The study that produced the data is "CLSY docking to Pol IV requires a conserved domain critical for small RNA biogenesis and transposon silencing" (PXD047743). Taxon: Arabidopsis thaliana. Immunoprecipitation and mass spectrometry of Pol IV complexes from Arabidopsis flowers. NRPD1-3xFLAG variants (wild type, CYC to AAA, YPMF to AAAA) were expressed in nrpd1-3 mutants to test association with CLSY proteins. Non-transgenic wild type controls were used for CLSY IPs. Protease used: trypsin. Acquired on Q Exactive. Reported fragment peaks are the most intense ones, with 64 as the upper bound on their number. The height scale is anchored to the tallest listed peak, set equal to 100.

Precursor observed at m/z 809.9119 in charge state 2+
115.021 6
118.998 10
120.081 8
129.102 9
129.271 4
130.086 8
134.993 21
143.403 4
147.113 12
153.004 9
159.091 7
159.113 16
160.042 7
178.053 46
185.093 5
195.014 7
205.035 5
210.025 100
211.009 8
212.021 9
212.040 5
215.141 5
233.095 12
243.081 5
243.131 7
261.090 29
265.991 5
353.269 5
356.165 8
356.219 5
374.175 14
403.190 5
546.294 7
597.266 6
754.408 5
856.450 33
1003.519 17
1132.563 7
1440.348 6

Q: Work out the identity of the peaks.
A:
- 120.081: imm. F
- 129.102: y1-H2O
- 130.086: y1-NH3
- 147.113: y1
- 233.095: a2
- 243.081: b2-H2O
- 261.090: b2
- 356.165: b3-H2O
- 356.219: int(LLE)
- 374.175: b3
- 546.294: y5
- 597.266: int(PNVGND)
- 856.450: y8
- 1003.519: y9
- 1132.563: y10

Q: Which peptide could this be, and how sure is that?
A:
1. EMLLEFPNVGNDLK (99%)